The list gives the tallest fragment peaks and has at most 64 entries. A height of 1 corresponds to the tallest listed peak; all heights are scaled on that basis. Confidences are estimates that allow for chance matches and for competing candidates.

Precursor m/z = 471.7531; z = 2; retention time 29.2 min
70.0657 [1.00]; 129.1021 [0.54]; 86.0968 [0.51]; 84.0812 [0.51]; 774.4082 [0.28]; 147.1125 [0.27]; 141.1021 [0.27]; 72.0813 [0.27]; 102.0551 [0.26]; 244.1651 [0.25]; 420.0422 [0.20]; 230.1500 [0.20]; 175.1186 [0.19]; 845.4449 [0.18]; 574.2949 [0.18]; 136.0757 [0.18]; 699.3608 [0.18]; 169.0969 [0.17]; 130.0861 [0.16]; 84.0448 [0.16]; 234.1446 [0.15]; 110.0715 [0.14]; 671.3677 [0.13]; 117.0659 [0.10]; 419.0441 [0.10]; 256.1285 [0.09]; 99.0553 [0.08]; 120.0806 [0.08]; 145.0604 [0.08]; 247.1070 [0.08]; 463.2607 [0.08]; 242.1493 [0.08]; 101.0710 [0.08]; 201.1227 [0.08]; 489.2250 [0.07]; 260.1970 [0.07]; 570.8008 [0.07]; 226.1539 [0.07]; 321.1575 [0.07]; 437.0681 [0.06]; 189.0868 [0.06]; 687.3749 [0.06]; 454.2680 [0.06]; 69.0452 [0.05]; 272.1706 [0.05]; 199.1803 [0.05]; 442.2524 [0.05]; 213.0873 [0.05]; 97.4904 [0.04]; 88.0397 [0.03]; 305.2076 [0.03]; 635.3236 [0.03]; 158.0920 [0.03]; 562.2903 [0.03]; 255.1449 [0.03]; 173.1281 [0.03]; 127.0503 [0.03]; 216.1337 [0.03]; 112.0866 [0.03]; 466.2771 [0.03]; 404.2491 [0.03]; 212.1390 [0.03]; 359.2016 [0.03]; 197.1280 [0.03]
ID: PASLSQSPR
Assignment confidence: 99%
Modified residues: none
Chemical formula: C39H67N13O14
Calculated monoisotopic mass: 941.4930 Da
Error: -1.5 ppm
Intensity explained: 39%
Bonds covered: 7 of 8
Protein: WD repeat-containing protein 91 (Wdr91, Q7TMQ7)
Residues: 251-259
Stretches of unproven order: S5-Q6
Explained peaks:
70.0657  P immonium
84.0448  Q-NH3 immonium
86.0968  L/I immonium
101.0710  Q immonium
112.0866  R-NH3 immonium
141.1021  a2
158.0920  y1-NH3
169.0969  b2
175.1186  y1
255.1449  y2-NH3
256.1285  b3
272.1706  y2
359.2016  y3
574.2949  y5
687.3749  y6
774.4082  y7
845.4449  y8

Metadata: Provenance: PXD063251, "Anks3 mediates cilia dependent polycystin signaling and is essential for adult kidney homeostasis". Sample source (organism): Mus musculus. Experimental condition: strain: Pkd1 flox/flox; Pax8rtTA; TetOCre; material: primary kidney cell culture; extract: anti-Anks3 immunoprecipitate, 75 kDa gel band. The peptides result from digestion with trypsin. Measured on Q Exactive Plus.